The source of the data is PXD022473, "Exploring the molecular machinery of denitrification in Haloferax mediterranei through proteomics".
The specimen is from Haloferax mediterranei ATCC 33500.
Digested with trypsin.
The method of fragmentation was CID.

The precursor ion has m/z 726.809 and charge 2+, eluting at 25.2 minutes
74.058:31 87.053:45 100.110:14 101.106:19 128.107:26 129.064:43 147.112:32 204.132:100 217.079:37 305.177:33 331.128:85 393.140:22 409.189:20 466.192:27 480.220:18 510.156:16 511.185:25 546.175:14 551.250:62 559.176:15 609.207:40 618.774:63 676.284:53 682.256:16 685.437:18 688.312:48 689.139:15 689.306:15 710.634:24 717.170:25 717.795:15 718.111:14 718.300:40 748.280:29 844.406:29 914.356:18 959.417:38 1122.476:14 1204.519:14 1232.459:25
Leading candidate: TDNYDGVHDMTGK (99%)
Modified residues: none | Elemental formula: C59H89N17O24S | Share of listed intensity explained: 65% | Bonds covered: 10 of 12 | Species: Haloferax mediterranei | Precursor neutral mass: 1451.603 Da
Matched peaks: 101.106 is imm(K), 147.112 is y1, 204.132 is y2, 217.079 is b2, 305.177 is y3, 331.128 is b3, 393.140 is internal DNY, 480.220 is y9++, 551.250 is y5, 609.207 is b5, 618.774 is y11++, 676.284 is y12++, 688.312 is y6, 717.795 is precursor-H2O++, 718.300 is precursor-NH3++, 748.280 is b7-NH3, 844.406 is y8, 959.417 is y9, 1122.476 is y10, 1232.459 is b11-NH3